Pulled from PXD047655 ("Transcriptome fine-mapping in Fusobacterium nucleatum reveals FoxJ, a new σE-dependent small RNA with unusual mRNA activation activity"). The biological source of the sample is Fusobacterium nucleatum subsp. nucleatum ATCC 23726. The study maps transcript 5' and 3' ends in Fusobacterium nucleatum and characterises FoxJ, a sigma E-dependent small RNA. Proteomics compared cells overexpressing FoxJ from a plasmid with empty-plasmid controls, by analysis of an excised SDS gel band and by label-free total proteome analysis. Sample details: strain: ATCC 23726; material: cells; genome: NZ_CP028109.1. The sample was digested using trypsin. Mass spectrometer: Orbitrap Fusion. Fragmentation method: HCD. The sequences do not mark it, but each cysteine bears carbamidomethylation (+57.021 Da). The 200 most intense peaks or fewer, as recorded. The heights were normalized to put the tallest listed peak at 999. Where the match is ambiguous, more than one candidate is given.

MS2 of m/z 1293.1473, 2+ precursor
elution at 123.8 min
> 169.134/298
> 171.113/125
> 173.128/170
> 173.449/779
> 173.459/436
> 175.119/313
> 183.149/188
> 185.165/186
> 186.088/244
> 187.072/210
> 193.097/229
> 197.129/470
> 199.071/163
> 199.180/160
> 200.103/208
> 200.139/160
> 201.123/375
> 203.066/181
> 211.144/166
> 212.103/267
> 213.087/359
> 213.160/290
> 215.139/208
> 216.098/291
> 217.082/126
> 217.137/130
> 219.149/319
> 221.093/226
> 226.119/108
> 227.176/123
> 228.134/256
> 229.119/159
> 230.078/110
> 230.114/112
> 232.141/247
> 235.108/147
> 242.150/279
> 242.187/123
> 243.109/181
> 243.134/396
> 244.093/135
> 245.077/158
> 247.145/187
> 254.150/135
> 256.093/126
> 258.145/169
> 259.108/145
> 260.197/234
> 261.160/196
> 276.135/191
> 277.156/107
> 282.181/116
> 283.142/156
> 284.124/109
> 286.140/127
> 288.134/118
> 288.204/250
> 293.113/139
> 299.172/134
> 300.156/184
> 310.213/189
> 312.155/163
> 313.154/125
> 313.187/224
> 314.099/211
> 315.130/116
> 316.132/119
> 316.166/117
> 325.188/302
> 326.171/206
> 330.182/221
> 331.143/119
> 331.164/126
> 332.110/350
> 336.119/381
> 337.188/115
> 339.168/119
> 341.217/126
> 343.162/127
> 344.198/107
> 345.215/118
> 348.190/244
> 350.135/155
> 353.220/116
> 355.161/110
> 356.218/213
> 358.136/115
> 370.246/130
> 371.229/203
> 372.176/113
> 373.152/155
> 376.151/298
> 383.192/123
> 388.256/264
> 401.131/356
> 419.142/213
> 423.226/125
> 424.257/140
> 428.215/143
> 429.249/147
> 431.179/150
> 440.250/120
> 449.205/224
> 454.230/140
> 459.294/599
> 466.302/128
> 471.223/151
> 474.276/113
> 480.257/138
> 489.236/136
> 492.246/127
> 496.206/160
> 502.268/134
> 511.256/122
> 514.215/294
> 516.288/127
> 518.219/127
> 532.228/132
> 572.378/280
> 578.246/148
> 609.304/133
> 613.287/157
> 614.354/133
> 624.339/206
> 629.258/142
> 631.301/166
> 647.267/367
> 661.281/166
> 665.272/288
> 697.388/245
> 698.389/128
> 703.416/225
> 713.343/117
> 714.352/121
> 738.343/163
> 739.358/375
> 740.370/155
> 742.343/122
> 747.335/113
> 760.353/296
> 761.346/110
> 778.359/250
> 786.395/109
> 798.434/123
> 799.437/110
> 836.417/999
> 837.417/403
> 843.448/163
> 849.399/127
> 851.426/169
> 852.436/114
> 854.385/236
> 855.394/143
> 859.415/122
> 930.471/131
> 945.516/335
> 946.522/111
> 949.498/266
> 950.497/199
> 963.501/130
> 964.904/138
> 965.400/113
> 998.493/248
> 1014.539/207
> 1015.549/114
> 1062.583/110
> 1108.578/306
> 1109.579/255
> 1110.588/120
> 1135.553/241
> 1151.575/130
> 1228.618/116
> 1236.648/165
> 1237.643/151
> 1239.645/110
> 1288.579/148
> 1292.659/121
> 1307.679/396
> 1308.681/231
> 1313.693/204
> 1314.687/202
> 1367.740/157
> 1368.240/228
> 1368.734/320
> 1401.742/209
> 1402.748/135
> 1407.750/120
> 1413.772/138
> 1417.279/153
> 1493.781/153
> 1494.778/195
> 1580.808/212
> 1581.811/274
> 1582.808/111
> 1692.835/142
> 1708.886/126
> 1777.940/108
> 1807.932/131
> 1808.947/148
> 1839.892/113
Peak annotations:
y2 +LK	260.197
y3 +Q	388.256
y4 +A	459.294
y5 +I	572.378
y6 +M	703.416
y8 +NQ	945.516
y9 +Y	1108.578
y10 +Q	1236.648
y11 +A	1307.679
y13 +SV	1493.781
y14 +S	1580.808
y15 +Q	1708.886
y16 +V	1807.932
b2 +FV	247.145
b4 +SD	449.205
b5 +E	578.246
b6 +S	665.272
b7 +I	778.359
y2-H2O	242.187
y3-H2O	370.246
y3-NH3	371.229
b3-H2O	316.166
b6-H2O	647.267
b7-H2O	760.353
b8-H2O	859.415
a2	219.149
internal SVA	258.145
internal VAQ	299.172
internal IAQ	313.187
internal SDE-H2O	314.099
internal SDE	332.110
internal IVQ	341.217
internal SDES	419.142
internal VSDE	431.179
y8 M+1	946.522
y9 M+1	1109.579
y9 M+2	1110.588
y10 M+1	1237.643
y11 M+1	1308.681
y13 M+1	1494.778
y14 M+1	1581.811
y14 M+2	1582.808
y16 M+1	1808.947
Hits:
1. FVSDESIVQSSVAQYNQMIAQLK | 99%
Error: -1.6 ppm; Species: Fusobacterium nucleatum; Measured neutral mass: 2584.280 Da